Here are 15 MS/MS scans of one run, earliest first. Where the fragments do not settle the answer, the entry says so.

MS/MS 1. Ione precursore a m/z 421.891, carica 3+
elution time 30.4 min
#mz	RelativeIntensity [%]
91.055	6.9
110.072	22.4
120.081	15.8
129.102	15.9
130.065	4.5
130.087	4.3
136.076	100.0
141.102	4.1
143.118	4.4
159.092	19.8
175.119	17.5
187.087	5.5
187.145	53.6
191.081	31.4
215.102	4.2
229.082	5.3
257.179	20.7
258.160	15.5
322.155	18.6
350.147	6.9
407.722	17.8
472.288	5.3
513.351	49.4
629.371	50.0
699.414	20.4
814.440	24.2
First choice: YWVDGEPLKR selected as M+1 (very high)
Molecular formula: C59H87N15O16
Measured neutral mass: 1262.651 Da (M+1 peak)
Ion assignments: y1 175.119; y4 513.351; y4++ 257.179; y6 699.414; y7 814.440; y7++ 407.722; b2 350.147; a2 322.155; int(VD) 215.102; Y immonium 136.076; W immonium 159.092

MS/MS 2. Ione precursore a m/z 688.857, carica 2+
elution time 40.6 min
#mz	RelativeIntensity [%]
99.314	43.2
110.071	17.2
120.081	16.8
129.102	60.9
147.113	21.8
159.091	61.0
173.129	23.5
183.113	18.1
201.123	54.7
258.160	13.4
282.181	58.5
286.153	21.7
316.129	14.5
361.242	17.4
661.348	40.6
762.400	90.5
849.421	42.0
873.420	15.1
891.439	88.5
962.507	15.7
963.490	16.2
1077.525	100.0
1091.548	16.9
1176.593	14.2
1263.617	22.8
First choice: ISVWETNGETLK (very high)
Molecular formula: C61H97N15O21
Measured neutral mass: 1375.699 Da
Peptide ends: one end was not made by the enzyme
Ion assignments: y1 147.113; y3 361.242; y6 661.348; y7 762.400; y8 891.439; y9 1077.525; y10 1176.593; y11 1263.617; b2 201.123; y1-H2O 129.102; y8-H2O 873.420; b2-H2O 183.113; b3-H2O 282.181; a2 173.129; int(VW-CO) 258.160; int(VW) 286.153; int(WE) 316.129; W immonium 159.091

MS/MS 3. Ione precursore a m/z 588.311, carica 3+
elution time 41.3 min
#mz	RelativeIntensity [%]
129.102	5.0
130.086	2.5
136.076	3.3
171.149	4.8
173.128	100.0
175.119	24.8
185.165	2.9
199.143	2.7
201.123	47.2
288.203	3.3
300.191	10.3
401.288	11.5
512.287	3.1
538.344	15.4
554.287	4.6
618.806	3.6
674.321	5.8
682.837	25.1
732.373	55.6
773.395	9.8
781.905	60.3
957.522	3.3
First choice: SLVVQEQGSFQHILR plus a sodium ion in place of a proton (+21.982 Da), site not determined (high)
Measured neutral mass: 1761.911 Da
Ion assignments: y1 175.119; y2 288.203; y3 401.288; y4 538.344; y8 957.522; y10++ 618.806; y11++ 682.837; y12++ 732.373; y13++ 781.905; b2 201.123; b3 300.191; y11-NH3++ 674.321; y13-NH3++ 773.395; a2 173.128; int(VV-CO) 171.149; int(VV) 199.143

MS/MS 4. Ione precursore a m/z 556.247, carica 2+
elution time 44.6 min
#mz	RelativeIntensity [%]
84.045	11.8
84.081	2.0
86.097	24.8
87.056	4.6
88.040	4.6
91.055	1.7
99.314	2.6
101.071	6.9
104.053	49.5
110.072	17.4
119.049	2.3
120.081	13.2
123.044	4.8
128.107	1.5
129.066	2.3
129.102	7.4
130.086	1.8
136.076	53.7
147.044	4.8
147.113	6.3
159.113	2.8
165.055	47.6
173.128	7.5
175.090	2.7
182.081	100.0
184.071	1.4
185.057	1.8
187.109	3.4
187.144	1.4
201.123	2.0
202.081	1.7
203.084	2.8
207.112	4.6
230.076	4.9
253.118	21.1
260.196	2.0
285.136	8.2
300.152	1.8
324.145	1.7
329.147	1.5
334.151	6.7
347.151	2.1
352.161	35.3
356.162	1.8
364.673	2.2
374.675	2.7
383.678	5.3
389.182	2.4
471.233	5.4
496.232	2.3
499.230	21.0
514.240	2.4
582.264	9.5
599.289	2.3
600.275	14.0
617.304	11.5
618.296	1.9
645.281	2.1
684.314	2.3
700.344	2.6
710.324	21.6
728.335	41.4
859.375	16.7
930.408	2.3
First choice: DVHFTQMAY (very high)
Molecular formula: C50H70N12O15S
Measured neutral mass: 1110.479 Da
Peptide ends: one end was not made by the enzyme
Ion assignments: y1 182.081; y2 253.118; b3 352.161; b4 499.230; b5 600.275; b6 728.335; b6++ 364.673; b7 859.375; b8 930.408; b3-H2O 334.151; b5-H2O 582.264; b6-H2O 710.324; b6-NH3++ 356.162; a1 88.040; a2 187.109; a4 471.233; a6 700.344; int(MA-CO) 175.090; int(MA) 203.084; int(HF) 285.136; int(HFTQ) 514.240; Q-NH3 immonium 84.045; Q immonium 101.071; M immonium 104.053; H immonium 110.072; F immonium 120.081; Y immonium 136.076

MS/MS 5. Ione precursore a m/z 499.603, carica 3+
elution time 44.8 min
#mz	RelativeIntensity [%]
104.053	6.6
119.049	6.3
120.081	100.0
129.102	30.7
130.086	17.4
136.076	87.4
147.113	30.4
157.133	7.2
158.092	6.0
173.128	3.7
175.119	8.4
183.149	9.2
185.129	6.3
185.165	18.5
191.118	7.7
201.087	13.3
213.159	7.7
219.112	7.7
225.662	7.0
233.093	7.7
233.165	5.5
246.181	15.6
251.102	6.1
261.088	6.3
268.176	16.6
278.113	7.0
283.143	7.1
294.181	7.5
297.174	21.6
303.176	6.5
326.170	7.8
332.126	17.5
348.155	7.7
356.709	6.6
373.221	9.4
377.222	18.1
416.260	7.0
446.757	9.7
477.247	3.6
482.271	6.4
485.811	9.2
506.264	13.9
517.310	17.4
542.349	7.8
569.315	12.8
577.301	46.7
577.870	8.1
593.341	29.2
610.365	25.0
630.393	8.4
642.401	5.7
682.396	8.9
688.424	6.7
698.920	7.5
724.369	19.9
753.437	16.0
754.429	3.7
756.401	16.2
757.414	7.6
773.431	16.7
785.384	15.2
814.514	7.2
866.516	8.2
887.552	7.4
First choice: KRPLDYFAEMVK (very high)
Molecular formula: C69H109N17O18S
Measured neutral mass: 1495.787 Da
Peptide ends: one end was not made by the enzyme
Ion assignments: y1 147.113; y2 246.181; y3 377.222; y4 506.264; y5 577.301; y6 724.369; b5 610.365; b6 773.431; y1-H2O 129.102; y1-NH3 130.086; b2-NH3 268.176; b5-NH3 593.341; b5-NH3++ 297.174; b6-NH3 756.401; int(FA-CO) 191.118; int(AE) 201.087; int(FA) 219.112; int(EM-CO) 233.093; int(EM) 261.088; int(PLD) 326.170; int(AEM) 332.126; int(FAE) 348.155; int(RPLD) 482.271; M immonium 104.053; F immonium 120.081; Y immonium 136.076

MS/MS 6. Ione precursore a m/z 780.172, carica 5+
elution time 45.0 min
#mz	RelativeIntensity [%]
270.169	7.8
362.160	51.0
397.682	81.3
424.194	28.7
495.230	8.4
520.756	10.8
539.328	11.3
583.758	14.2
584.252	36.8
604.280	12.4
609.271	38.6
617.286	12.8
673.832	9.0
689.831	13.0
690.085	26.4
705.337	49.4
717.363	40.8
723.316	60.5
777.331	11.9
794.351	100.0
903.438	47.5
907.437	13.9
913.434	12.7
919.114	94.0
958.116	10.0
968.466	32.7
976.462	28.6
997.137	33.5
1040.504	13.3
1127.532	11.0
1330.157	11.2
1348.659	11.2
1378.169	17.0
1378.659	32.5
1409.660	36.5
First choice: HSQAANNAISFPN(deam)NYQARPEYIPNASHWLNNNSR (very low) or HSQAANNAISFPNN(deam)YQARPEYIPNASHWLNNNSR (very low) or HSQAANNAISFPNNYQARPEYIPNASHWLNNNSR selected as M+1 (very low) or HSQAANNAISFPNNYQ(deam)ARPEYIPNASHWLNNNSR (very low)
Deamidation and a 13C precursor both add about 1 Da.
Measured neutral mass: 3895.824 Da
Ion assignments for the first candidate: y5 604.280; y6 717.363; y7 903.438; y8 1040.504; y8++ 520.756; y9 1127.532; y12 1409.660; y12++ 705.337; y23++ 1378.659; y24+++ 968.466; b4 424.194; b5 495.230; b6 609.271; b7 723.316; b7++ 362.160; b8 794.351; b8++ 397.682; b9 907.437; b8-NH3 777.331; b10-H2O 976.462

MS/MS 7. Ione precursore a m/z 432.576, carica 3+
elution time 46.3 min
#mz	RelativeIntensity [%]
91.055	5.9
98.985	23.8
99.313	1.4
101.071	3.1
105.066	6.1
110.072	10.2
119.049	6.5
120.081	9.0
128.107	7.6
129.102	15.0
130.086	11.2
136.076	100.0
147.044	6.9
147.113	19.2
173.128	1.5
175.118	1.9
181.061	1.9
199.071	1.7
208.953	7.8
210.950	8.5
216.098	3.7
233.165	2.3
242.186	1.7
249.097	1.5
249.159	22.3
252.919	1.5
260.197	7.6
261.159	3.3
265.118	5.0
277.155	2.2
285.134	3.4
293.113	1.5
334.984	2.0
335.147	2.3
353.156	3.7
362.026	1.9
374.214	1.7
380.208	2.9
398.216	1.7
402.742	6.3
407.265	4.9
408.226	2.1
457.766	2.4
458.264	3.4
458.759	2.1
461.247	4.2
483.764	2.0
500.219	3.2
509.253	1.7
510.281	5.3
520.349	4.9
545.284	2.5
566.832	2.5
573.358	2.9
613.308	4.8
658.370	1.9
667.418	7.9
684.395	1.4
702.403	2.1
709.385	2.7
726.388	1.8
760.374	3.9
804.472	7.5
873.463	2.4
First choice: YLSQHFLFLK (very high)
Molecular formula: C65H94N14O14
Measured neutral mass: 1294.706 Da
Peptide ends: one end was not made by the enzyme
Ion assignments: y1 147.113; y2 260.197; y3 407.265; y4 520.349; y5 667.418; y6 804.472; y6++ 402.742; y9++ 566.832; b2 277.155; y1-H2O 129.102; y1-NH3 130.086; y2-H2O 242.186; a2 249.159; int(SQ) 216.098; int(FL-CO) 233.165; int(FL) 261.159; int(HF) 285.134; int(SQH-H2O) 335.147; int(SQH) 353.156; int(HFL) 398.216; int(FLF) 408.226; int(HFLF) 545.284; Q immonium 101.071; H immonium 110.072; F immonium 120.081; Y immonium 136.076

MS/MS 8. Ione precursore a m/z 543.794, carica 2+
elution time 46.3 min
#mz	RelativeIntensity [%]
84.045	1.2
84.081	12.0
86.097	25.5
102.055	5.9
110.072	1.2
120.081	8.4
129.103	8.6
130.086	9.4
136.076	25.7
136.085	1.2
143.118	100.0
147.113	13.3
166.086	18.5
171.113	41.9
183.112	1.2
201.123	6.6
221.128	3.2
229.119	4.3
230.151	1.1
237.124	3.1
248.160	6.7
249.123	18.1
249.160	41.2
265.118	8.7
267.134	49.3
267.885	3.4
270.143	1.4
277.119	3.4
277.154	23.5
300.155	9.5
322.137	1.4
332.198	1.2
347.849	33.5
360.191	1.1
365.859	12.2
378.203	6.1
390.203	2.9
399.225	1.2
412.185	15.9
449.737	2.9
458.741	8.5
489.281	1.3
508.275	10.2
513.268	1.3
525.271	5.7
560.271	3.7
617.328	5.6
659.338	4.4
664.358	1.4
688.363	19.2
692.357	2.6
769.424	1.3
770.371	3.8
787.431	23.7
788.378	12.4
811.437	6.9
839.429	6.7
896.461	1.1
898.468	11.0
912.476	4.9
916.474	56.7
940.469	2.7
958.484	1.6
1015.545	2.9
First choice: no peptide assigned
Measured neutral mass: 1085.573 Da

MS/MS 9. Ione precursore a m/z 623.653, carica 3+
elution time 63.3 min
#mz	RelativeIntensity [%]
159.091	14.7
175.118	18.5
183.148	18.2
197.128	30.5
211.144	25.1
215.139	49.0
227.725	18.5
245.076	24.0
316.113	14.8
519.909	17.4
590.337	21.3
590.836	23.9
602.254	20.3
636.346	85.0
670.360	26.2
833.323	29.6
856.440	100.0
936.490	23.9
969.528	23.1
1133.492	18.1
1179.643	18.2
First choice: EIDEAMPLIWSVATHR selected as M+1 (high)
Molecular formula: C83H130N22O25S
Measured neutral mass: 1867.937 Da (M+1 peak)
Ion assignments: y1 175.118; y6 670.360; y7 856.440; y8 969.528; y10 1179.643; y10++ 590.337; a2 215.139; int(PL-CO) 183.148; int(PL) 211.144; int(DE) 245.076; int(DEA) 316.113; W immonium 159.091; y10++ isotope 590.836

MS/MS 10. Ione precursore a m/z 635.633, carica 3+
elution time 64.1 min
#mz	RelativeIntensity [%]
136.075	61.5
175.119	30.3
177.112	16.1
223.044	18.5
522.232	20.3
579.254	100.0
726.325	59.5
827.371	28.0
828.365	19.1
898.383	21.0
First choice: YNNLETSLAATFGSMER selected as M+1 (high)
Molecular formula: C81H126N22O29S
Measured neutral mass: 1903.877 Da (M+1 peak)
Ion assignments: y1 175.119; y4 522.232; y5 579.254; y6 726.325; y7 827.371; Y immonium 136.075

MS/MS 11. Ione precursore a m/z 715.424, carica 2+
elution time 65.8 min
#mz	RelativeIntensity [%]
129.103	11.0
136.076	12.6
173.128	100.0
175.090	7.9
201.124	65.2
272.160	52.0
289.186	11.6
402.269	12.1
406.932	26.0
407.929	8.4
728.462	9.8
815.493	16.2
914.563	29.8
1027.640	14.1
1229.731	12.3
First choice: TVAMLVSNVLLAAK (very high)
Molecular formula: C64H116N16O18S
Measured neutral mass: 1428.833 Da
Peptide ends: one end was not made by the enzyme
Ion assignments: y3 289.186; y4 402.269; y7 728.462; y8 815.493; y9 914.563; y10 1027.640; y12 1229.731; b2 201.124; b3 272.160; y1-H2O 129.103; a2 173.128

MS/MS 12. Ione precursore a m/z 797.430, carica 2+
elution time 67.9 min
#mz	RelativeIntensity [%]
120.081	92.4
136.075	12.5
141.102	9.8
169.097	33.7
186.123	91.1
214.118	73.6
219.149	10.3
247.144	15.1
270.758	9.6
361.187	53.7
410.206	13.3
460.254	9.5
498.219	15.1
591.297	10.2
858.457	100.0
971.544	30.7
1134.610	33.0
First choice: NVFVYLPAVDDLTK (high)
Molecular formula: C75H116N16O22
Measured neutral mass: 1592.845 Da
Peptide ends: one end was not made by the enzyme
Ion assignments: y5 591.297; y8 858.457; y9 971.544; y10 1134.610; b2 214.118; b3 361.187; b4 460.254; a2 186.123; int(PA-CO) 141.102; int(PA) 169.097; int(VF-CO) 219.149; int(VF) 247.144; int(FVY) 410.206; int(PAVDD) 498.219; F immonium 120.081; Y immonium 136.075

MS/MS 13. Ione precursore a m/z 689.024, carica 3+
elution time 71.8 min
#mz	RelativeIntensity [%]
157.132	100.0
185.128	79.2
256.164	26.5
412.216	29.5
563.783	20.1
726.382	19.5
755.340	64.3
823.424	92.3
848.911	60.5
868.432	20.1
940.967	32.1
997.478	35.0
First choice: AIALLDDLDKELNTYAMR (high)
Molecular formula: C90H149N23O30S
Measured neutral mass: 2064.050 Da
Peptide ends: one end was not made by the enzyme
Ion assignments: y6 755.340; y7 868.432; y8 997.478; y14++ 848.911; y16++ 940.967; b2 185.128; b3 256.164; a2 157.132

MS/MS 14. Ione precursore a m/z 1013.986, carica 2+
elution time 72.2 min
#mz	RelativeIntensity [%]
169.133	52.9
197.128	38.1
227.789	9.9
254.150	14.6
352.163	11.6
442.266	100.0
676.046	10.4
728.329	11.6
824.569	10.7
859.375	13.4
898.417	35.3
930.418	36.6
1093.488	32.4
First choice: DVHFTQMAYYSEIPVGGL (high)
Molecular formula: C93H135N21O28S
Measured neutral mass: 2025.957 Da
Peptide ends: one end was not made by the enzyme
Ion assignments: y5 442.266; b3 352.163; b6 728.329; b7 859.375; b8 930.418; b9 1093.488; y16-NH3++ 898.417; int(PV-CO) 169.133; int(PV) 197.128; int(PVG) 254.150

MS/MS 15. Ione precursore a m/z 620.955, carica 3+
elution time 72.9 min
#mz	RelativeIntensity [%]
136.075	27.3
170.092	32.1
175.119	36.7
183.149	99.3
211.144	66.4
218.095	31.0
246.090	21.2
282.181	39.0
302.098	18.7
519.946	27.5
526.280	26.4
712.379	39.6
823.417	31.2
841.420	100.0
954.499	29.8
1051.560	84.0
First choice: NMADDFNPLENYFIR selected as M+2 (high)
Molecular formula: C83H119N21O26S
Measured neutral mass: 1859.843 Da (M+2 peak)
Ion assignments: y1 175.119; y5 712.379; y6 841.420; y7 954.499; y8 1051.560; y8++ 526.280; b2 246.090; y6-H2O 823.417; a2 218.095; int(PL-CO) 183.149; int(PL) 211.144; int(ADD) 302.098; Y immonium 136.075

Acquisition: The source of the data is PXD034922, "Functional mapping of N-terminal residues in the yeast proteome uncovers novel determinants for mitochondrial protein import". This one is from Saccharomyces cerevisiae. IgG affinity purification of protein A-tagged NAT subunits with ribosomes; overnight trypsin digestion; nanoLC C18 50 cm column, 98 min gradient; Q Exactive Plus, positive mode, Top20 data-dependent HCD. Recorded for this sample: strain: BY4741; material: cells; genotype: ARD1-protein A tagged; treatment: bait Ard1p (NatA); extract: IgG affinity purification of translating ribosomes (sel-TRAP). Digested with trypsin. For these spectra the fragmentation method was HCD.